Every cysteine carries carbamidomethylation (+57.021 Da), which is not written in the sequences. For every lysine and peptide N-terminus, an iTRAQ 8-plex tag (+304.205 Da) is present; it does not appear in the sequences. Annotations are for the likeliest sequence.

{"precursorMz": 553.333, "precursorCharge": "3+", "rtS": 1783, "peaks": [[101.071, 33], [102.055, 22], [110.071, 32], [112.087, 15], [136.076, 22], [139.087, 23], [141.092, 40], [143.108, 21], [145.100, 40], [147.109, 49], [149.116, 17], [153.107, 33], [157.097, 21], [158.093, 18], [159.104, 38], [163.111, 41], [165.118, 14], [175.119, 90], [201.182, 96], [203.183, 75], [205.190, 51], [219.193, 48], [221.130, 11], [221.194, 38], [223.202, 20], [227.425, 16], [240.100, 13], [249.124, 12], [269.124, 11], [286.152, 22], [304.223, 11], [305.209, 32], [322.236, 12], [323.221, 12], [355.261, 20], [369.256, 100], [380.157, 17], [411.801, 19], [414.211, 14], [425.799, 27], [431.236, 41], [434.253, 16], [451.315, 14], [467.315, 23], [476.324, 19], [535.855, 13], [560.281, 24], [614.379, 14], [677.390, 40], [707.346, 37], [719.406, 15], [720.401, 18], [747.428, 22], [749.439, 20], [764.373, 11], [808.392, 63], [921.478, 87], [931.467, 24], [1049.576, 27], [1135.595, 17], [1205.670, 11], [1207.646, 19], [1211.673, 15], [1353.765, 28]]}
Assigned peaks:
175.119 → y1
431.236 → y3
560.281 → y4
707.346 → y5
808.392 → y6
921.478 → y7
369.256 → b1^2
425.799 → b2^2
476.324 → b3^2
614.379 → b5^2
158.093 → y1-NH3
286.152 → y2-NH3
414.211 → y3-NH3
467.315 → b3-H2O^2
101.071 → imm. Q
102.055 → imm. E
112.087 → imm. R-NH3
305.209 → intact tag
Possible identities:
#1 KLTFEQQR (secure, 99%)
Mods: only the fixed ones
Observed mass: 1656.977 Da
Residues whose order the peaks leave open: none

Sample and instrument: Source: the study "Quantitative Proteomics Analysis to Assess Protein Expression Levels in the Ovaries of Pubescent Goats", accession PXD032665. This sample is of Capra hircus origin. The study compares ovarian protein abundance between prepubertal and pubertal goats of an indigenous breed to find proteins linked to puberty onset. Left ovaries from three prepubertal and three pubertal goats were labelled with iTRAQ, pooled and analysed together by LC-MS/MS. Recorded for this sample: strain: Anhui white goat; material: ovary; itraq mix: prepubertal and pubertal ovaries. Cleaved with trypsin. Which instrument? Q Exactive HF.